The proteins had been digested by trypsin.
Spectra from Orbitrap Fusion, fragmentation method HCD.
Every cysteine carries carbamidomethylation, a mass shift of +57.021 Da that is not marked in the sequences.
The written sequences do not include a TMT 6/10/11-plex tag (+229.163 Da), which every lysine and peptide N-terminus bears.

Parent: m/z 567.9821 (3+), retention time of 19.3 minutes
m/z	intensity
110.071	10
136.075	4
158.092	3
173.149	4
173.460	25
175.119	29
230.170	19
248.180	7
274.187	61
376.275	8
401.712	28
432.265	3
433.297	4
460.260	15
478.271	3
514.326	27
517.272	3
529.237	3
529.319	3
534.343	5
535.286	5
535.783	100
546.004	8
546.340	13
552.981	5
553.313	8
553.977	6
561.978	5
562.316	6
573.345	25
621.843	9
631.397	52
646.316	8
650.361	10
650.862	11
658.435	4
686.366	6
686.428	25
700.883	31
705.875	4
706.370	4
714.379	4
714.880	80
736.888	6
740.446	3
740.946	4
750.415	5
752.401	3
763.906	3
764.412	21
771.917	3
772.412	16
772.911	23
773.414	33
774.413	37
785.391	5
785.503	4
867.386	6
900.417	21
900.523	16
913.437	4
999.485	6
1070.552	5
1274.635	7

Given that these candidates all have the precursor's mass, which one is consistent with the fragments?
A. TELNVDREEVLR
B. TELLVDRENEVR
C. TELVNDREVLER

B fits best. Looking at matched b and y ions, we get 6 for A, 15 for B and 6 for C.

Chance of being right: 99%
What each peak is: 158.092 (y1-NH3), 175.119 (y1), 230.170 (cleaved tag), 274.187 (y2), 401.712 (y6++), 432.265 (a2), 460.260 (b2), 517.272 (y4), 529.237 (int. RENE), 561.978 (prec-H2O+++), 562.316 (prec-H2O+++ isotope), 573.345 (b3), 621.843 (y10++), 646.316 (y5), 650.361 (b9++), 650.862 (b9++ isotope), 658.435 (a4), 686.366 (y11++), 686.428 (b4), 705.875 (b10-H2O++), 706.370 (b10-NH3++), 714.880 (b10++), 764.412 (b11++), 785.391 (y6-NH3), 785.503 (b5), 900.417 (y7-NH3), 900.523 (b6), 999.485 (y8-NH3)